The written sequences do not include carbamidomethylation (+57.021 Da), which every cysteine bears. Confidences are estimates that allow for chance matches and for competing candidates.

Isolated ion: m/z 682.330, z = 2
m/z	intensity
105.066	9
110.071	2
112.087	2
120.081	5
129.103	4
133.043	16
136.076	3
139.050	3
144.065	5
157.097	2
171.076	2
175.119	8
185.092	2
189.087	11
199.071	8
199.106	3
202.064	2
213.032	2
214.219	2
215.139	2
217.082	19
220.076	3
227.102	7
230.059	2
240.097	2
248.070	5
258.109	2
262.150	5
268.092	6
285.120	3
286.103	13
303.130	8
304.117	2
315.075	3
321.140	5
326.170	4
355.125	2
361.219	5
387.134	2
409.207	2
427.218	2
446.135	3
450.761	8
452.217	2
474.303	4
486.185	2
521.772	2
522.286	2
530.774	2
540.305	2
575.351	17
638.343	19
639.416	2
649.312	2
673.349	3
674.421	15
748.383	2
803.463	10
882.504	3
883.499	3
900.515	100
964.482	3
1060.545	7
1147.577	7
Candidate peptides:
- DTSCPEVTIVSR, probability 99%
Modifications: only the fixed ones; Elemental formula: C55H94N16O22S; Calculated monoisotopic mass: 1362.6449 Da; Explained intensity: 73%; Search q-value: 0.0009; From protein: Peptidoglycan-recognition protein (DPMN_056893, A0A9D4CSJ6); Position in protein: 18-29; Taxon: Dreissena polymorpha; Precursor neutral mass: 1362.645 Da; Termini: one end was not made by the enzyme
Peaks accounted for:
  900.515 y8
  217.082 b2
  575.351 y5
  133.043 imm. C(cam)
  674.421 y6
  286.103 b3-H2O
  189.087 a2
  803.463 y7
  199.071 b2-H2O
  450.761 y8++
  175.119 y1
  1147.577 y10
  227.102 internal PE
  1060.545 y9
  361.219 y3
  262.150 y2
  248.070 internal SC
  326.170 internal PEV
  474.303 y4
  446.135 b4-H2O
  199.106 internal PE-CO
  220.076 internal SC-CO
  883.499 y8-H2O 13C
  882.504 y8-H2O
  387.134 internal CPE
  521.772 y9-H2O++
  540.305 internal PEVTI
  427.218 internal PEVT
  530.774 y9++
  215.139 internal TI
  230.059 internal SC-H2O
  112.087 imm. R-NH3
  304.117 b3

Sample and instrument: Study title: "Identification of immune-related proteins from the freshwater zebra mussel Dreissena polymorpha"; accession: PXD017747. This sample is of Dreissena polymorpha origin. The proteins underwent trypsin digestion. Source instrument: Q Exactive HF.